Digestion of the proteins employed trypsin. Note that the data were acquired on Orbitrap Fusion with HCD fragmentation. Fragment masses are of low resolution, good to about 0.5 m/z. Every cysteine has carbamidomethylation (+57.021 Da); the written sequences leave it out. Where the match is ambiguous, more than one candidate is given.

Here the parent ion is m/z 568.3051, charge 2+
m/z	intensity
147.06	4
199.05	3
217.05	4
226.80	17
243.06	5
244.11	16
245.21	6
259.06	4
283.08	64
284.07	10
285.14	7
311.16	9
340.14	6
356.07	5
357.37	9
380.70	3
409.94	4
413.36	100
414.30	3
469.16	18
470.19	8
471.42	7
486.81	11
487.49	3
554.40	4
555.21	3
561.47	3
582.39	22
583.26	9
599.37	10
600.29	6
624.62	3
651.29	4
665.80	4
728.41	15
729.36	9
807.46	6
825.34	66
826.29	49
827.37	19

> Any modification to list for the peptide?
None.

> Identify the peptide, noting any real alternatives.
YFPELELPK (99%)

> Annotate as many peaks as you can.
413.36 = y7 2+, 825.34 = y7, 283.08 = a2, 582.39 = y5-NH3, 244.11 = y2, 728.41 = y6, 486.81 = y8 2+, 599.37 = y5, 583.26 = y5-NH3 M+1, 311.16 = b2, 729.36 = y6 M+1, 357.37 = y3, 340.14 = y3-NH3, 807.46 = y7-H2O, 147.06 = y1